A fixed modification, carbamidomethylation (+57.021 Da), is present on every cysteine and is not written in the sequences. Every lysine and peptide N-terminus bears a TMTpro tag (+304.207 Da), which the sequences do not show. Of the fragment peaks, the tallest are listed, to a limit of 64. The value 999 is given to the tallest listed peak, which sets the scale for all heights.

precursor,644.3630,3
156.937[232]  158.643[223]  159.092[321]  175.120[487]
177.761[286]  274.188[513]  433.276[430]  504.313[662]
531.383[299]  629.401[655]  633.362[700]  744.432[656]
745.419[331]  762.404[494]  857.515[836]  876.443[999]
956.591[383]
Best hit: QAEENVVIDILEVR
Conf.: probable
Modified residues: only the fixed ones
Formula: C78[13C]7H144N20[15N]2O28
Calculated monoisotopic mass: 1930.0696 Da
Precursor error: -1.3 ppm
Share of listed intensity explained: 80%
Protein: VPS10 domain-containing receptor SorCS2 (Sorcs2, Q9EPR5)
Residues whose order the peaks leave open: I10-E12
Peak annotations:
156.937[232](none)  158.643[223](none)  159.092[321](none)  175.120[487](y1+)
177.761[286](none)  274.188[513](y2+)  433.276[430](b1+)  504.313[662](b2+)
531.383[299](none)  629.401[655](y5+)  633.362[700](b3+)  744.432[656](y6+)
745.419[331](none)  762.404[494](b4+)  857.515[836](y7+)  876.443[999](b5+)
956.591[383](y8+)

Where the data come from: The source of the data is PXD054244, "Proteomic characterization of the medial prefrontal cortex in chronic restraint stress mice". The sample originates from Mus musculus. Proteins were cut into peptides with trypsin. Tandem mass spectra were obtained on Orbitrap Fusion Lumos.